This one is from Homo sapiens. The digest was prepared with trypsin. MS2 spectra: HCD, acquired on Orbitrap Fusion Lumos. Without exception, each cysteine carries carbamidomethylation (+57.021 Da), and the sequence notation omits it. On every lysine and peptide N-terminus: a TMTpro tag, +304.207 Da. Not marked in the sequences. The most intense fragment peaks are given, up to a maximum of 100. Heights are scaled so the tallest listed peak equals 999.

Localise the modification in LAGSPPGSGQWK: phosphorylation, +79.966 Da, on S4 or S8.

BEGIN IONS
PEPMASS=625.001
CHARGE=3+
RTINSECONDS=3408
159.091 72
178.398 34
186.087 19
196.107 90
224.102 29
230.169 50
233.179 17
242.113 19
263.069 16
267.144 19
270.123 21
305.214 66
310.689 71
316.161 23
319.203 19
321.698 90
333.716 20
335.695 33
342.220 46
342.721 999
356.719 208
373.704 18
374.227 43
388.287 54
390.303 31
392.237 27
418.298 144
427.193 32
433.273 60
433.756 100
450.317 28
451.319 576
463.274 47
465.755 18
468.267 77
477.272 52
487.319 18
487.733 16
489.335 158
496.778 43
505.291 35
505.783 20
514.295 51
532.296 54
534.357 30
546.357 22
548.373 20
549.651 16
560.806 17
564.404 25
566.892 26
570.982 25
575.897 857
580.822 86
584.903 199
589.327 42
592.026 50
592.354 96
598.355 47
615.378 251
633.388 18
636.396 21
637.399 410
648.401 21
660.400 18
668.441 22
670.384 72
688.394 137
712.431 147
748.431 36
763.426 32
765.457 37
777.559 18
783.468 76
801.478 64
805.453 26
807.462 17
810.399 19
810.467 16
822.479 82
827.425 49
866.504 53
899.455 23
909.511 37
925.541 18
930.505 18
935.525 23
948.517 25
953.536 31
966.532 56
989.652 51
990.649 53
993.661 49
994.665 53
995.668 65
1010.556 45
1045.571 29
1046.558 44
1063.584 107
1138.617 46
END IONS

y8²⁺ at 580.822, y6 at 966.532 and y7 at 1063.584 can be matched with the modification on S4, but not with it on S8. Site assignment: S4 (LAGS[Phospho]PPGSGQWK).

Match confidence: almost certain
Identified fragments: 159.091 [imm(W)], 224.102 [internal-PGS-H2O], 242.113 [internal-PGS], 305.214 [tag ion], 310.689 [y2-NH3²⁺], 319.203 [y2²⁺], 390.303 [a1], 418.298 [b1], 427.193 [internal-PGSGQ], 451.319 [y1], 489.335 [b2], 532.296 [y7²⁺], 546.357 [b3], 580.822 [y8²⁺], 615.378 [b4-H3PO4], 637.399 [y2], 712.431 [b5-H3PO4], 748.431 [y3-NH3], 765.457 [y3], 805.453 [y4-NH3], 822.479 [y4], 866.504 [b7-H3PO4], 909.511 [y5], 948.517 [y6-H2O], 953.536 [b8-H3PO4], 966.532 [y6], 1010.556 [b9-H3PO4], 1045.571 [y7-H2O], 1046.558 [y7-NH3], 1063.584 [y7], 1138.617 [b10-H3PO4]